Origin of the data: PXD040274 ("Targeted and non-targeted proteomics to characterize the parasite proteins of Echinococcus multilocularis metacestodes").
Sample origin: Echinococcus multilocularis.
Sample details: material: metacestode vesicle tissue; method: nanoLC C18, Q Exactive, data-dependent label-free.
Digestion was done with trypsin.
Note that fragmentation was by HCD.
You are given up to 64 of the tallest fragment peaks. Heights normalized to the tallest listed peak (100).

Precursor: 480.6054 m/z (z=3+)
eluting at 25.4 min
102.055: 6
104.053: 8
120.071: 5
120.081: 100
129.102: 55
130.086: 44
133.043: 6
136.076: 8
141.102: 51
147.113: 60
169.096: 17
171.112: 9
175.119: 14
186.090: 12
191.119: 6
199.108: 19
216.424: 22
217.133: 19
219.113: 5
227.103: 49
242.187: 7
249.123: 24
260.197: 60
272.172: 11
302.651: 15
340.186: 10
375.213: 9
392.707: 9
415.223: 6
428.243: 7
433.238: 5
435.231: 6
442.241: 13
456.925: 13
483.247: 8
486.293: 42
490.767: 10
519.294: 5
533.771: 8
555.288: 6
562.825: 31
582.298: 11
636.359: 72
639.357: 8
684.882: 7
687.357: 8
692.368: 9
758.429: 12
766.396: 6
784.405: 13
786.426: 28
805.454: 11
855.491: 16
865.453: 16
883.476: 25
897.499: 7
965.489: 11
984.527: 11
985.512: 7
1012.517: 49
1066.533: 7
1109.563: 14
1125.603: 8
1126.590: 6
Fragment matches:
102.055  imm. E
120.081  imm. F
129.102  y(1)-H2O
130.086  y(1)-NH3
141.102  a(2)
147.113  y(1)
169.096  b(2)
191.119  int FA-CO
199.108  int PE-CO
219.113  int FA
227.103  int PE
242.187  y(2)-H2O
260.197  y(2)
340.186  int PEI
375.213  int FAR
456.925  y(13)+++
486.293  y(4)
562.825  y(11)++
582.298  b(12)-NH3++
636.359  y(12)++
684.882  y(13)++
897.499  y(9)
Peptide call: APFARPAGSVPEIK [0.99]
Modifications: none | Monoisotopic mass: 1438.7932 Da | Precursor mass error: +0.8 ppm | Matched intensity: 58% | Backbone bonds with an ion: 7 of 13 | Taxon: Echinococcus multilocularis | Precursor neutral mass: 1438.794 Da